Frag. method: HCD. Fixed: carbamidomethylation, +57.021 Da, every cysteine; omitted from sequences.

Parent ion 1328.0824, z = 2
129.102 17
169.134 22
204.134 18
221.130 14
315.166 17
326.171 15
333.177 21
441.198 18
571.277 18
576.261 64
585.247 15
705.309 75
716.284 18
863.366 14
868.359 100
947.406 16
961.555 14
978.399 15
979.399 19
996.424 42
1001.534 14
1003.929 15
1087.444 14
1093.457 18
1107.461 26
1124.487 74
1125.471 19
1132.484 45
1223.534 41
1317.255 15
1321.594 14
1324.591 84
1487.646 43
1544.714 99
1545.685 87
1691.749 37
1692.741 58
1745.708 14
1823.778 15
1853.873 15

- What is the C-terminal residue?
  Lysine, i.e. K.

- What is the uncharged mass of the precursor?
  (m/z − 1.00728) × 2 = 2654.150 Da.

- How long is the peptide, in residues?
  A total of 23 residues.

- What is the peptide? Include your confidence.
  TFSGPVEDMFGYTVQQYENEEGK
Assignment confidence: 99%

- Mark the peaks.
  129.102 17 y1-H2O
169.134 22 ?
204.134 18 y2
221.130 14 a2
315.166 17 y3-H2O
326.171 15 internal PVE
333.177 21 y3
441.198 18 internal PVED
571.277 18 b6-H2O
576.261 64 y5
585.247 15 ?
705.309 75 y6
716.284 18 ?
863.366 14 ?
868.359 100 y7
947.406 16 ?
961.555 14 ?
978.399 15 y8-H2O
979.399 19 y8-NH3
996.424 42 y8
1001.534 14 ?
1003.929 15 ?
1087.444 14 ?
1093.457 18 b10-H2O
1107.461 26 y9-NH3
1124.487 74 y9
1125.471 19 ?
1132.484 45 ?
1223.534 41 y10
1317.255 15 ?
1321.594 14 ?
1324.591 84 y11
1487.646 43 y12
1544.714 99 y13
1545.685 87 ?
1691.749 37 y14
1692.741 58 y14 13C
1745.708 14 ?
1823.778 15 ?
1853.873 15 ?

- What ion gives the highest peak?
  m/z 868.359 is labelled y7, which refers to the last 7 residues (YENEEGK), charge 1+.

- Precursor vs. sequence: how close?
  That is an error of +0.7 ppm, since the calculated m/z is 1328.0814.

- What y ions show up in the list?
  y2, y3, y5, y6, y7, y8, y9, y10, y11, y12, y13 and y14.